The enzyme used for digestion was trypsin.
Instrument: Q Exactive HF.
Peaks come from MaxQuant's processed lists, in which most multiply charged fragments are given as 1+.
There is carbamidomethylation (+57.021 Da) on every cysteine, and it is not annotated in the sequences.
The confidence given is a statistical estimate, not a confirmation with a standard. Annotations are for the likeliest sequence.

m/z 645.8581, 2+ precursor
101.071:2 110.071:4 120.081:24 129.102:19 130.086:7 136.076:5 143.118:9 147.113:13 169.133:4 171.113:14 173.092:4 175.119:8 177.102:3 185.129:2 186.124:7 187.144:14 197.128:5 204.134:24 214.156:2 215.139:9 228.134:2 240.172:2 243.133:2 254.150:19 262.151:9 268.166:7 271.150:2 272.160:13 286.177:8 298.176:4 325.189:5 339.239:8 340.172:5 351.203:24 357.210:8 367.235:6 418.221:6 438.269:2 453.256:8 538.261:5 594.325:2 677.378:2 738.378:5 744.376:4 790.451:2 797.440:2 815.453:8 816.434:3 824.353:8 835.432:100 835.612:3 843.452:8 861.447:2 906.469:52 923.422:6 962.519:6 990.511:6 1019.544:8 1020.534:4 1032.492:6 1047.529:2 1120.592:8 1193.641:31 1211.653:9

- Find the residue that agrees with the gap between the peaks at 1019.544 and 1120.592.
  The separation is 101.048, consistent with threonine (T) at residue mass 101.048.

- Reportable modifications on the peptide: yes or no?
  No, none to report.

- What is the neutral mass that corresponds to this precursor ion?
  Evaluating 2 × (m/z − 1.00728) gives 1289.702 Da.

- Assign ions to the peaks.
  Imm-F: 120.081
a2: 143.118
b2: 171.113
internal-AT: 173.092
y1: 175.119
internal-IA: 185.129
internal-TI-CO: 187.144
internal-TI-H2O: 197.128
internal-TI: 215.139
b3-H2O: 254.150
y2: 262.151
internal-ATI-H2O: 268.166
b3: 272.160
internal-ATI: 286.177
internal-PSL: 298.176
b4-H2O: 367.235
y7++: 418.221
b5-H2O: 438.269
y4: 538.261
y6: 738.378
y7: 835.432
y8: 906.469
y9: 1019.544
y10: 1120.592

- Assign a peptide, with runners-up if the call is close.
  VATIAPSLFESR
Match probability: 99%